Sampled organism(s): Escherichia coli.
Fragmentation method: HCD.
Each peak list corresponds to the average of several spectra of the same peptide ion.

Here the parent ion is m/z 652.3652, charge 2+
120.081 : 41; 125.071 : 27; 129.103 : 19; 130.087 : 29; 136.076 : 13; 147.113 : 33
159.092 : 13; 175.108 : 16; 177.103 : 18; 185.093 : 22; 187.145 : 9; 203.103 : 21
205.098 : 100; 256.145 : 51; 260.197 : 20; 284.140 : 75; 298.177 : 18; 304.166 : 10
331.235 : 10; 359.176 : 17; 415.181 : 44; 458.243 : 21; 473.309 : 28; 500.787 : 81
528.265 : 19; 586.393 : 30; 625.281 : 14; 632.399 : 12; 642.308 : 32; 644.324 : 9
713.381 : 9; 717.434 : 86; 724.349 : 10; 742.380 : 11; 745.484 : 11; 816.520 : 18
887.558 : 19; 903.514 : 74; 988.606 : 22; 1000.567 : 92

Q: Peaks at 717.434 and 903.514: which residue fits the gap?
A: A gap of 186.080 fits tryptophan (W), residue mass 186.079.

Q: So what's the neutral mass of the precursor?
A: 1302.716 Da, which is the difference m/z − 1.00728 multiplied by 2.

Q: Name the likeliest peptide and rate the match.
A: FGVPWMINVIK (almost certain)

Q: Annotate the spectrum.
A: immonium F 120.081, y1-H2O 129.103, y1-NH3 130.087, y1 147.113, immonium W 159.092, a2 177.103, b2 205.098, int. PW-CO 256.145, y2 260.197, int. PW 284.140, b3 304.166, int. MIN 359.176, int. PWM 415.181, int. MINV 458.243, y4 473.309, y8 2+ 500.787, int. PWMI 528.265, y5 586.393, int. PWMIN 642.308, y6 717.434, y7 903.514, y8 1000.567